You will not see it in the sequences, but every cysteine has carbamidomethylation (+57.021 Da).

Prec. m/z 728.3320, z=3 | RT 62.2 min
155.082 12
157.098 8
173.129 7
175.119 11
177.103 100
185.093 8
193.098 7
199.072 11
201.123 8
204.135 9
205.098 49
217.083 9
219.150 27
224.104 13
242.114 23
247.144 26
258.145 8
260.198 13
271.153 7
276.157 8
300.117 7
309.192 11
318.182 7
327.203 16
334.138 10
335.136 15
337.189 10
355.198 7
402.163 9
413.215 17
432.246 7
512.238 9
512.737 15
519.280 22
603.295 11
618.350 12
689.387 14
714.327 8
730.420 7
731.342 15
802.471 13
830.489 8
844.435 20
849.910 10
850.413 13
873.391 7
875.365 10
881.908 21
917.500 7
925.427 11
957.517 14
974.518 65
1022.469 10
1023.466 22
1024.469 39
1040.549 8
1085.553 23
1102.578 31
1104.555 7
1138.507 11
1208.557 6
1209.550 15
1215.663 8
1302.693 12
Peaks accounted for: 177.103 [a2], 205.098 [b2], 258.145 [y2-H2O], 276.157 [y2], 300.117 [internal PSD], 334.138 [b3], 413.215 [y3], 603.295 [y4], 714.327 [y5-NH3], 731.342 [y5], 844.435 [y6], 849.910 [y15-CH4SO++], 850.413 [y15-CH4SO++ isotope], 873.391 [y15-NH3++], 881.908 [y15++], 925.427 [y16++], 957.517 [y7], 1040.549 [y8-CH4SO], 1104.555 [y8]
Possible identities:
#1 GFESPSDNSSAM(+15.99)LLQW(+3.99)HEK | strong
Calculated monoisotopic mass: 2181.9637 Da; Explained intensity: 35%; Bond coverage: 10 of 18; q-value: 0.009; Observed mass: 2181.974 Da; Order taken from the database: G1-F2, P5-A11, E18-K19

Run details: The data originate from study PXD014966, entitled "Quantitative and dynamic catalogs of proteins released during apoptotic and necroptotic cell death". The specimen is from Homo sapiens. For digestion, trypsin was used. Fragmentation = HCD.